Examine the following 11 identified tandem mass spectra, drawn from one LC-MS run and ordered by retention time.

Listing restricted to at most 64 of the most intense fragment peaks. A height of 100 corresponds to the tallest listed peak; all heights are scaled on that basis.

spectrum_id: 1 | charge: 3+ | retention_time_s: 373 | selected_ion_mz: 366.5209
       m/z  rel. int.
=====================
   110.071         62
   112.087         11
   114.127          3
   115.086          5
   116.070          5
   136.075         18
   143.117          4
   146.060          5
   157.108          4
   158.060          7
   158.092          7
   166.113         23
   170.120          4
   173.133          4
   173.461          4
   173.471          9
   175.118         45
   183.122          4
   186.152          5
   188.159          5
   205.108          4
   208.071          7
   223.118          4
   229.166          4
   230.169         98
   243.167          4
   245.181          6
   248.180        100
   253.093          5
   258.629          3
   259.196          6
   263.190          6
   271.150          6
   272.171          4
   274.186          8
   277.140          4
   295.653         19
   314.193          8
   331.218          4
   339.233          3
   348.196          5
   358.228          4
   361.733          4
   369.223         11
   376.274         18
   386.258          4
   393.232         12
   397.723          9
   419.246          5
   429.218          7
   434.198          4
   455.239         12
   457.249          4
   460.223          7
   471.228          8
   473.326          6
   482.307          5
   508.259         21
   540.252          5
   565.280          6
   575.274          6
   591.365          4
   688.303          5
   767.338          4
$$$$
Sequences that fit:
* (tmt)-YDGSDRR (prob. 0.98)
Share of listed intensity explained: 41%
Species: Chaetomium thermophilum
Ions assigned:
mz,ion
230.169,cleaved tag
175.118,y1
166.113,y2(2+)
508.259,b2
295.653,y5(2+)
136.075,Imm-Y
393.232,b1
112.087,Imm-R-NH3
314.193,y2-NH3
429.218,y3-NH3
158.092,y1-NH3
565.280,b3
688.303,y6-NH3
331.218,y2
767.338,b5
157.108,y1-H2O
258.629,y4-NH3(2+)

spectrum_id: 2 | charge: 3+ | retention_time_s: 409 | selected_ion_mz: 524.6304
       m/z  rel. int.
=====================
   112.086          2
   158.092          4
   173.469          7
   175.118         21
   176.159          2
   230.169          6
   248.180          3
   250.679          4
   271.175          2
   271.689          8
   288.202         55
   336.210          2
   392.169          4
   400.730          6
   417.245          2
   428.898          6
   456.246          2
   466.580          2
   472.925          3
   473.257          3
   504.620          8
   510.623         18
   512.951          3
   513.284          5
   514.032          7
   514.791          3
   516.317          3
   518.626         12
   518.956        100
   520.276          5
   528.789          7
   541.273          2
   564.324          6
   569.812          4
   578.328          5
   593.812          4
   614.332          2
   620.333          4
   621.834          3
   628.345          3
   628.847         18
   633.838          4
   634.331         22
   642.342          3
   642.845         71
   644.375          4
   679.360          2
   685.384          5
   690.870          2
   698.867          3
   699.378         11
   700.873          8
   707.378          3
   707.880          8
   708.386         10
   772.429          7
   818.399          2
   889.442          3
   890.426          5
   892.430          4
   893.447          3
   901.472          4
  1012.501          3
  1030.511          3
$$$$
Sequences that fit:
* (tmt)-RREEQQVEIR (prob. 0.99)
Share of listed intensity explained: 67%
Species: Chaetomium thermophilum
Ions assigned:
mz,ion
518.956,parent-NH3(3+)
642.845,b8(2+)
288.202,y2
634.331,b8-NH3(2+)
175.118,y1
518.626,parent-H2O(3+)
271.689,b2(2+)
772.429,y6
528.789,b6(2+)
230.169,cleaved tag
400.730,b4(2+)
578.328,b7(2+)
520.276,b6-NH3(2+)
901.472,y7
569.812,b7-NH3(2+)
158.092,y1-NH3
644.375,y5
593.812,y9(2+)
633.838,b8-H2O(2+)
1030.511,y8
516.317,y4
1012.501,y8-H2O
417.245,y3
271.175,y2-NH3
690.870,b9-NH3(2+)
336.210,b3(2+)
456.246,b5-NH3(2+)
112.086,Imm-R-NH3

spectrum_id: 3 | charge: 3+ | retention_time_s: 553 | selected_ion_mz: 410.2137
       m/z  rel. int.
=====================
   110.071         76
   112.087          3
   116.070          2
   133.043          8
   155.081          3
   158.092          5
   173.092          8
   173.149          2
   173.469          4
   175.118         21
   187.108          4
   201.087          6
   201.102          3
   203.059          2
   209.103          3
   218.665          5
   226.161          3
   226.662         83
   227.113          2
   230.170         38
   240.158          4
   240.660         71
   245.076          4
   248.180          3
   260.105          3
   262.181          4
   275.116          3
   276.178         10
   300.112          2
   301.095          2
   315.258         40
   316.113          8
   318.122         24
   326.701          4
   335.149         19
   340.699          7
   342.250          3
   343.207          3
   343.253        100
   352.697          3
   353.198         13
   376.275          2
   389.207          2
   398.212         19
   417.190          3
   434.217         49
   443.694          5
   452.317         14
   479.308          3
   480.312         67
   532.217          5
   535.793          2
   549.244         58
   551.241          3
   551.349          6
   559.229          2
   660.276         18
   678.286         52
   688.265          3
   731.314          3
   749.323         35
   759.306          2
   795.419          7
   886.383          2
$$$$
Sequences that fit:
* (tmt)-IHAEDVC(cam)R (prob. 0.99)
Share of listed intensity explained: 82%
Species: Chaetomium thermophilum
Ions assigned:
mz,ion
343.253,b1
110.071,Imm-H
240.660,b2(2+)
480.312,b2
549.244,y4
678.286,y5
434.217,y3
315.258,a1
230.170,cleaved tag
749.323,y6
318.122,y2-NH3
175.118,y1
398.212,b5(2+)
335.149,y2
660.276,y5-H2O
452.317,a2
276.178,b3(2+)
173.092,int AE-CO
316.113,int AED
133.043,Imm-C(cam)
795.419,b5
340.699,b4(2+)
551.349,b3
201.087,int AE
532.217,y4-NH3
158.092,y1-NH3
443.694,y7(2+)
245.076,int ED
417.190,y3-NH3
112.087,Imm-R-NH3
731.314,y6-H2O
260.105,int VC(cam)
209.103,int HA
886.383,y7
389.207,b5-H2O(2+)

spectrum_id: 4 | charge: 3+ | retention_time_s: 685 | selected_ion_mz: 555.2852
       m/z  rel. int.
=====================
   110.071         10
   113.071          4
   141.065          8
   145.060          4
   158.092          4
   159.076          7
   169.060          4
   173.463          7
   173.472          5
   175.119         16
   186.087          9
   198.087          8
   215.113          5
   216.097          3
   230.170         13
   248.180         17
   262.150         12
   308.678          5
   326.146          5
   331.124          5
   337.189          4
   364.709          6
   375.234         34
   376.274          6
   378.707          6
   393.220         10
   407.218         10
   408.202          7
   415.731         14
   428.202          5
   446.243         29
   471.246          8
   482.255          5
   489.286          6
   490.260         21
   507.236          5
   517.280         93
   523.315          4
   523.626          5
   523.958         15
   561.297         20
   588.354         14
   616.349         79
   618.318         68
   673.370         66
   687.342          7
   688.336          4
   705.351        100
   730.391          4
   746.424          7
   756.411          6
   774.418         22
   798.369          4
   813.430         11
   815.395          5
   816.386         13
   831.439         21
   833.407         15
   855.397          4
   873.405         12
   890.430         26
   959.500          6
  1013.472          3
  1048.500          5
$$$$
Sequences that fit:
* (tmt)-TDAVGTGQSGADLSR (prob. 0.99)
Share of listed intensity explained: 81%
Species: Chaetomium thermophilum
Ions assigned:
mz,ion
705.351,y7
517.280,b3
616.349,b4
618.318,y6
673.370,b5
375.234,y3
446.243,b2
890.430,y9
774.418,b6
490.260,y4
831.439,b7
561.297,y5
175.119,y1
833.407,y8
588.354,a4
230.170,cleaved tag
816.386,y8-NH3
873.405,y9-NH3
262.150,y2
813.430,b7-H2O
186.087,int GQ
141.065,int GT-H2O
198.087,int QS-H2O
687.342,y7-H2O
746.424,a6
159.076,int GT
408.202,y8-H2O(2+)
756.411,b6-H2O
959.500,b8
489.286,a3
1048.500,y11
815.395,y8-H2O
331.124,int SGAD
145.060,int SG
158.092,y1-NH3
216.097,int QS

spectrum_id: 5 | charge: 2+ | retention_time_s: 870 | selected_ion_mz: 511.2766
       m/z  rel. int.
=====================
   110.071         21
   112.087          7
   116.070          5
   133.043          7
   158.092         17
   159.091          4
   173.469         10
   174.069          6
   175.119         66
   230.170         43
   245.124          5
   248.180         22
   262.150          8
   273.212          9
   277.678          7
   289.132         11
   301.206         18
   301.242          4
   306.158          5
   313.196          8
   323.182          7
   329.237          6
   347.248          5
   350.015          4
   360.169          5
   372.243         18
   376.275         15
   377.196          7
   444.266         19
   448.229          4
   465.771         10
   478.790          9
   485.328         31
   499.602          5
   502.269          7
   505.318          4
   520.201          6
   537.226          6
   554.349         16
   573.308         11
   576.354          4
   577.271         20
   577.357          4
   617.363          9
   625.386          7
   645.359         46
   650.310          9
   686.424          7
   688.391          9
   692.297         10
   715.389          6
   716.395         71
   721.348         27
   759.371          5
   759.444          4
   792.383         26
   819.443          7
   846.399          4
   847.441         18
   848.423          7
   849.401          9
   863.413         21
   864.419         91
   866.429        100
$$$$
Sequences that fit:
* (tmt)-AALC(cam)AMR (prob. 0.99)
Share of listed intensity explained: 45%
Species: Chaetomium thermophilum
Ions assigned:
mz,ion
716.395,b5
175.119,y1
645.359,b4
230.170,cleaved tag
485.328,b3
721.348,y6
372.243,b2
847.441,b6
301.206,b1
158.092,y1-NH3
289.132,y2-NH3
273.212,a1
650.310,y5
617.363,a4
133.043,Imm-C(cam)
502.269,parent-H2O(2+)
819.443,a6
377.196,y3
112.087,Imm-R-NH3
537.226,y4
520.201,y4-NH3
360.169,y3-NH3
306.158,y2

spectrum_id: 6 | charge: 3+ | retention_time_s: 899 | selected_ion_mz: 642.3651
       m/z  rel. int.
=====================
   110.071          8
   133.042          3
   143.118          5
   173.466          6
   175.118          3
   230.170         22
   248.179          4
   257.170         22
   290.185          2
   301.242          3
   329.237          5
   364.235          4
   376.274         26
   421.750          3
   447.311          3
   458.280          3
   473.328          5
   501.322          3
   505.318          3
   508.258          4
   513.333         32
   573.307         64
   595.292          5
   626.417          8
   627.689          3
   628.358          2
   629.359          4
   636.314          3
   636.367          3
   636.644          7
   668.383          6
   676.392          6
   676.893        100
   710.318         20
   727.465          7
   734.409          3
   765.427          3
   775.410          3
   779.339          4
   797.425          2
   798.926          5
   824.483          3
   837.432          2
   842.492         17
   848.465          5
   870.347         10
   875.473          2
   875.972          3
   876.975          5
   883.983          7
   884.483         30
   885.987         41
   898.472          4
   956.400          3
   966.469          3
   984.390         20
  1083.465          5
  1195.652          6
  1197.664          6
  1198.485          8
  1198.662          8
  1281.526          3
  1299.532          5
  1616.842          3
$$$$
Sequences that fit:
* (tmt)-VEDPK(tmt)TEYEK(tmt) (prob. 0.99)
Share of listed intensity explained: 42%
Species: Chaetomium thermophilum
Ions assigned:
mz,ion
676.893,y7(2+)
573.307,b3
376.274,y1
230.170,cleaved tag
668.383,y3
848.465,int PK(tmt)TEY
329.237,b1
798.926,y9(2+)
898.472,y5
629.359,b7(2+)
636.367,parent-H2O(3+)
458.280,b2
734.409,y8(2+)
505.318,y2
301.242,a1
775.410,b9(2+)
797.425,y4
628.358,y6(2+)
Probably co-isolated: (tmt)-DYSDC(cam)NVDTLHK(tmt), charge 3, m/z 642.32; its peaks: b2 508.258, y2 513.333, b3 595.292, y3 626.417, b4 710.318, y4 727.465, y5 842.492, b5 870.347, b6 984.390, b7 1083.465, b8 1198.485, b9 1299.532

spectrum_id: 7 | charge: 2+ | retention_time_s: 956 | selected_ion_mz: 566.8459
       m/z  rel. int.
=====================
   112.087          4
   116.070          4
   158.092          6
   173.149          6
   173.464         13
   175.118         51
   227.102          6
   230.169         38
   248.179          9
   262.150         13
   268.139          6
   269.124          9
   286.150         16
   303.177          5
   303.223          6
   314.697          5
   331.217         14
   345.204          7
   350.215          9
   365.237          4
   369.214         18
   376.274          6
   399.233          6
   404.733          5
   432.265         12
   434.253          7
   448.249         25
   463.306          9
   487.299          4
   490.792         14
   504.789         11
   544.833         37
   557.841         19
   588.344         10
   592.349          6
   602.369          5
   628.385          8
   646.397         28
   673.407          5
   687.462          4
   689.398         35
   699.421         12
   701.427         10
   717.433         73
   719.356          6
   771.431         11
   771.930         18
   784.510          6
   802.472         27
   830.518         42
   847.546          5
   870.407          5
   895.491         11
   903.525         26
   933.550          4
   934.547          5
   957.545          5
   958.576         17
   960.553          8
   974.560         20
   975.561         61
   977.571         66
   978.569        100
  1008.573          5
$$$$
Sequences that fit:
* (tmt)-TTLTALQR (prob. 0.99)
Share of listed intensity explained: 39%
Species: Chaetomium thermophilum
Ions assigned:
mz,ion
717.433,b5
175.118,y1
830.518,b6
230.169,cleaved tag
646.397,b4
802.472,y7
557.841,parent-H2O(2+)
958.576,b7
286.150,y2-NH3
331.217,b1
432.265,b2
699.421,b5-H2O
701.427,y6
588.344,y5
628.385,b4-H2O
399.233,y3-NH3
158.092,y1-NH3
303.223,a1
303.177,y2
487.299,y4
112.087,Imm-R-NH3

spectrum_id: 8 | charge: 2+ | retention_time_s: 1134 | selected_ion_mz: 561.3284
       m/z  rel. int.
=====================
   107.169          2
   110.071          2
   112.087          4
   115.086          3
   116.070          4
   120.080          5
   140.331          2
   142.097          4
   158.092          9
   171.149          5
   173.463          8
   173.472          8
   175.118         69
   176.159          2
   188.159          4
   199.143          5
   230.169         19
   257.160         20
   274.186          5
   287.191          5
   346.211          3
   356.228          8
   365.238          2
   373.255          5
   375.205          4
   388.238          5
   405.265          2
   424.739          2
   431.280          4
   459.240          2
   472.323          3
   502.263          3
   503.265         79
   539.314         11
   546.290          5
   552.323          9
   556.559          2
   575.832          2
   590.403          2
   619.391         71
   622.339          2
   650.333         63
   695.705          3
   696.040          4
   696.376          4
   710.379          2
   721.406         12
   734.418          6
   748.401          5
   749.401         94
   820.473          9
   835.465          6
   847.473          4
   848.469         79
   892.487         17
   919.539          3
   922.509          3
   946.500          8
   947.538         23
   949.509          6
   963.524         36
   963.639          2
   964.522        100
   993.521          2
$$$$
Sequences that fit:
* (tmt)-GTDFVVVR (prob. 0.99)
Share of listed intensity explained: 70%
Species: Chaetomium thermophilum
Ions assigned:
mz,ion
749.401,b5
503.265,b3
848.469,b6
619.391,y5
175.118,y1
650.333,b4
947.538,b7
257.160,y2-NH3
230.169,cleaved tag
721.406,a5
158.092,y1-NH3
820.473,a6
552.323,parent-H2O(2+)
356.228,y3-NH3
734.418,y6
835.465,y7
199.143,int VV
120.080,Imm-F
373.255,y3
171.149,int VV-CO
287.191,b1
274.186,y2
388.238,b2
112.087,Imm-R-NH3
919.539,a7
472.323,y4
346.211,int FVV
622.339,a4

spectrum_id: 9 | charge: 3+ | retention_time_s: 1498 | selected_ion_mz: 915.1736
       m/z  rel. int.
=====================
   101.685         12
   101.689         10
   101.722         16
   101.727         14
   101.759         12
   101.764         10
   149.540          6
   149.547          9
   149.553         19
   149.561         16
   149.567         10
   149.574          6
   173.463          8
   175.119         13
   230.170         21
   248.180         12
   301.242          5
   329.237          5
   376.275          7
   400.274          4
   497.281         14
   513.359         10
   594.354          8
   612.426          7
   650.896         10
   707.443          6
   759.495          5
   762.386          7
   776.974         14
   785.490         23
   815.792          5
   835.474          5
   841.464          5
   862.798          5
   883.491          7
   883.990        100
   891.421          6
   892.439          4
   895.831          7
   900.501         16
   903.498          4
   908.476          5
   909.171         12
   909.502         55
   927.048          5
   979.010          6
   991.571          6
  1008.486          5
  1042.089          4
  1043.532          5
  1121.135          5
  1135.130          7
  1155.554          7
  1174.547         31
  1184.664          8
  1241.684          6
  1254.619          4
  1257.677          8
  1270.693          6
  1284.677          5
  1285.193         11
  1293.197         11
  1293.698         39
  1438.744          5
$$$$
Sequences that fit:
* (tmt)-AK(tmt)EEVATLLRPGEETWVNSR (prob. 0.99)
Share of listed intensity explained: 36%
Species: Chaetomium thermophilum
Ions assigned:
mz,ion
909.502,parent-NH3(3+)
1174.547,y10
785.490,b10(2+)
230.170,cleaved tag
776.974,b10-NH3(2+)
175.119,y1
909.171,parent-H2O(3+)
1285.193,b19(2+)
650.896,b8(2+)
594.354,b7(2+)
1184.664,b17(2+)
762.386,y6
1135.130,b16(2+)
891.421,y7
991.571,b14(2+)
707.443,b9(2+)
979.010,y17(2+)
1241.684,b18(2+)
927.048,b13(2+)
1043.532,y18(2+)
1042.089,b15(2+)

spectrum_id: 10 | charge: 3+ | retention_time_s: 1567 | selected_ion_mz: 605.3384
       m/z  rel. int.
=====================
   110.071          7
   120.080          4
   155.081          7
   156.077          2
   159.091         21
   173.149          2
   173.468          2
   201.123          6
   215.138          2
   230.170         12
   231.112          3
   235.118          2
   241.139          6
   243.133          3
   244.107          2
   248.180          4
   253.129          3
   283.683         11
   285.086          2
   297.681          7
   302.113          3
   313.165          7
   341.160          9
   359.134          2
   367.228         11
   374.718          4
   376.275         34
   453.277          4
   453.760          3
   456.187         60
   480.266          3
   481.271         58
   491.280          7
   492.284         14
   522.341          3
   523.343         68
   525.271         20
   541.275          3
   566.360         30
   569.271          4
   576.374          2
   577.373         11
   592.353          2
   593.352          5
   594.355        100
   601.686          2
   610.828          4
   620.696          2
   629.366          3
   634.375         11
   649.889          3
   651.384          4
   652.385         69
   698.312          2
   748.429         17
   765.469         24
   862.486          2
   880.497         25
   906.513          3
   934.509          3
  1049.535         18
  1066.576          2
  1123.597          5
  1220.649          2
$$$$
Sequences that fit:
* (tmt)-HNIPGWDIEFK(tmt) (prob. 0.99)
Share of listed intensity explained: 86%
Species: Chaetomium thermophilum
Ions assigned:
mz,ion
594.355,b3
652.385,y3
523.343,y2
456.187,int PGWD
481.271,b2
376.275,y1
566.360,a3
880.497,y5
765.469,y4
159.091,Imm-W
525.271,b7(2+)
1049.535,b7
748.429,b5
230.170,cleaved tag
367.228,b1
634.375,y3-H2O
341.160,int PGW
110.071,Imm-H
155.081,int PG
297.681,b3(2+)
241.139,b2(2+)
1123.597,y7
610.828,y8(2+)
569.271,int PGWDI
120.080,Imm-F
453.277,a2
374.718,b5(2+)
906.513,a6
302.113,int WD
934.509,b6
243.133,int IE
215.138,int IE-CO
698.312,int PGWDIE
359.134,int GWD
1066.576,y6
1220.649,y8
244.107,int GW
862.486,y5-H2O

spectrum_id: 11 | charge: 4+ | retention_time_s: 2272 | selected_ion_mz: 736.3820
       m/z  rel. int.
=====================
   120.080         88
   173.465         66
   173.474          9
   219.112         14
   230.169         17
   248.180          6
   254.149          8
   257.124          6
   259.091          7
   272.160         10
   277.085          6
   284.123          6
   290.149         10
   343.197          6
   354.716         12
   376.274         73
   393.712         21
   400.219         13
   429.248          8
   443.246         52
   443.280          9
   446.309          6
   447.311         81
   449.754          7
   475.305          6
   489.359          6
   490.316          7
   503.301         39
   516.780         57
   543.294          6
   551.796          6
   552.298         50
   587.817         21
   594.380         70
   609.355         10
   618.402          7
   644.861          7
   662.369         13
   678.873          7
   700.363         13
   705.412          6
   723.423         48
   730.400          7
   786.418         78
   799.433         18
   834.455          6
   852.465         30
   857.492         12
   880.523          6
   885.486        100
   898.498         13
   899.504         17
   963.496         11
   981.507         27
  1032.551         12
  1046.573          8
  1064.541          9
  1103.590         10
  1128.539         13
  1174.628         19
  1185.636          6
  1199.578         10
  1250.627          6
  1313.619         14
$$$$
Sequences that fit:
* (tmt)-SSVPEGVFAAISALANAM(ox)EEEFAK(tmt) (prob. 0.99)
Share of listed intensity explained: 63%
Species: Chaetomium thermophilum
Ions assigned:
mz,ion
885.486,b7
120.080,Imm-F
447.311,y2
786.418,b6
376.274,y1
594.380,y3
723.423,y4
503.301,b3
852.465,y5
981.507,y6
1174.628,b10
230.169,cleaved tag
219.112,int FA
1313.619,y9
1128.539,y7
1032.551,b8
857.492,a7
963.496,y6-H2O
272.160,int AIS
1103.590,b9
290.149,int FAA
1199.578,y8
1064.541,y7-CH4SO
254.149,int AIS-H2O
259.091,int EE
705.412,y4-H2O
277.085,int M(ox)E
284.123,int PEG
475.305,a3
834.455,y5-H2O
343.197,int AAIS
257.124,int ANA

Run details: The sample originates from Thermochaetoides thermophila. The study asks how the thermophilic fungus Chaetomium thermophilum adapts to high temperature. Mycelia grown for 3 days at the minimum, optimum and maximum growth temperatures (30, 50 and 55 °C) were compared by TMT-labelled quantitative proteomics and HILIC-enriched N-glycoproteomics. Conditions of this sample: strain: CGMCC 3.17990; material: mycelium; medium: CCM medium; time: 3 days growth; temperature: 30, 50 and 55 °C mixed in one TMT set; fraction: 7. The peptides come from proteins digested with trypsin. Acquired on Q Exactive Plus with HCD.